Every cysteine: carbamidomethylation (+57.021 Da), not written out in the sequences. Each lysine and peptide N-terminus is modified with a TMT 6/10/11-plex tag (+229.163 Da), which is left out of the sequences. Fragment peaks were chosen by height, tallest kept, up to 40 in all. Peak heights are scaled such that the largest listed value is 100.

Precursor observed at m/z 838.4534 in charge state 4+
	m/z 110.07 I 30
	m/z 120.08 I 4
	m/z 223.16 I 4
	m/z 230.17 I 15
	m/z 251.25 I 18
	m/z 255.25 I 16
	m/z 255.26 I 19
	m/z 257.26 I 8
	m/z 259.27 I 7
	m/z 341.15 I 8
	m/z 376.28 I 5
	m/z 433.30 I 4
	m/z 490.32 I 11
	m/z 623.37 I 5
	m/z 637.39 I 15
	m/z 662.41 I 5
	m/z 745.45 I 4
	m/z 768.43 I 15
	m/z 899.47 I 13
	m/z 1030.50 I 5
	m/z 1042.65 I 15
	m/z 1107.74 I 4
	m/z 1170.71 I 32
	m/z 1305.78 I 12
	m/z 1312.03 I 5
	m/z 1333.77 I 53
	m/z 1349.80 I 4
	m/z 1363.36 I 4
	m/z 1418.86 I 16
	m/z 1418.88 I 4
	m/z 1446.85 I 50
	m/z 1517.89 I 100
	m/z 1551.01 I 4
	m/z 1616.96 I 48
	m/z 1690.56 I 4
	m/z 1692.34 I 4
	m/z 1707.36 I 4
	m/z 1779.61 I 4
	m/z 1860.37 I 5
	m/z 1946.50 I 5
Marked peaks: {"y1": 376.28, "y2": 433.30, "y3": 490.32, "y4": 637.39, "y5": 768.43, "y6": 899.47, "y7": 1030.50, "b6": 1042.65, "b7": 1170.71, "b8": 1333.77, "b9": 1446.85, "b10": 1517.89, "b11": 1616.96, "a8": 1305.78, "a9": 1418.86, "internal PDQ": 341.15, "immonium H": 110.07, "immonium F": 120.08, "cleaved tag": 230.17}
Ranked matches:
* AMGKPVQYIAVHINPDQMMMFGGK | 99%
Mods: only the fixed ones; Molecular formula: C142[13C]12H247N34[15N]3O37S4; Calculated mass: 3349.7780 Da; Precursor mass error: +1.9 ppm; Backbone bonds with an ion: 13 of 23; Precursor neutral mass: 3349.784 Da

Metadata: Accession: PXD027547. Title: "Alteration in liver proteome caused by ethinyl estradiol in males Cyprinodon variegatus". Origin (species): Cyprinodon variegatus. Conditions of this sample: run type: fraction series; material: liver; sex: male; TMT mix: 5 ethinyl estradiol 100 ng/L pools and 5 solvent control (DMSO) pools; time: 7 days exposure. Digestion: trypsin. Which instrument? LTQ Orbitrap Elite.